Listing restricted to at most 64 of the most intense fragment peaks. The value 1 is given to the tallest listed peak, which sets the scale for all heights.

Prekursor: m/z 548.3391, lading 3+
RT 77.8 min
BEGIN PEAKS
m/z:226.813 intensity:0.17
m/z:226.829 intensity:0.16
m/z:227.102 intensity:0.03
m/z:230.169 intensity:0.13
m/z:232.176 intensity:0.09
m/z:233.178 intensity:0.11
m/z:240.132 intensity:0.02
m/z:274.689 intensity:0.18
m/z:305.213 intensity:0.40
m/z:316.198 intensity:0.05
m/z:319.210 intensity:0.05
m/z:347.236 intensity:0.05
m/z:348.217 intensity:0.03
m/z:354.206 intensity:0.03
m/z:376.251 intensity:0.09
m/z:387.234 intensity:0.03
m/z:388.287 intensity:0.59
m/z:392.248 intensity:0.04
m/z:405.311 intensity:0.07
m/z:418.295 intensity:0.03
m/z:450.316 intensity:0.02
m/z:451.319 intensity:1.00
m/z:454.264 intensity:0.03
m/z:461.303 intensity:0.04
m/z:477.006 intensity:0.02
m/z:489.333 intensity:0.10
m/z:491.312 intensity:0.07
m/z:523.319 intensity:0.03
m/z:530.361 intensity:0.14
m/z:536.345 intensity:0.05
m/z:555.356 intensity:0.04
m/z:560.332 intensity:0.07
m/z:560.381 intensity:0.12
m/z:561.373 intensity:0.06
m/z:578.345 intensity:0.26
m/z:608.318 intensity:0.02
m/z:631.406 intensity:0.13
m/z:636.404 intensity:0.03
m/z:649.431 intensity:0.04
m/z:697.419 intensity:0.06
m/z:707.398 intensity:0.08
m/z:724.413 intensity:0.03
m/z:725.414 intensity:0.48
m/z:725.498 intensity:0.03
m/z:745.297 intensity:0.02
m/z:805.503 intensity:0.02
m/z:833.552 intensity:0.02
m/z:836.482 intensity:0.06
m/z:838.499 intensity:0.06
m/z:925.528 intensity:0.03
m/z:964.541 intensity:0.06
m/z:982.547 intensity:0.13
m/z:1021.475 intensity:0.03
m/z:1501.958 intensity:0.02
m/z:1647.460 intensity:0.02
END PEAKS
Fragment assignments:
mz,ion
451.32,y1
274.69,y2++
805.50,y5
392.25,b1
491.31,b2
578.35,b3
725.41,b4
838.50,b5
925.53,b6
982.55,b7
530.36,y2-H2O
560.33,b3-H2O
707.40,b4-H2O
964.54,b7-H2O
697.42,a4
305.21,whole tag
Proposed sequence: (tmtpro)-SVSFISGLPK(tmtpro)
How sure: 99%
Mods: a TMTpro tag on the N-terminus and a TMTpro tag on K10
Chemical formula: C64[13C]14H129N13[15N]4O20
Calculated monoisotopic mass: 1641.9951 Da
Intensity explained: 53%
From protein: Phytase-like domain-containing protein (Bd3293, Q6MI76)
Organism: Bdellovibrio bacteriovorus
Order not fixed by the main ion series: none

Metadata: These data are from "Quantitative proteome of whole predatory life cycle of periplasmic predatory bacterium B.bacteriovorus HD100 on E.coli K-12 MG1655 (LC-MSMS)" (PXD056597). Source species: Bdellovibrio bacteriovorus HD100. Experimental condition: strain: HD100 and K-12 MG1655; material: cell pellet; genotype: wild type; medium: Ca/HEPES buffer. The proteins had been digested by trypsin. For these measurements the instrument was Orbitrap Fusion Lumos.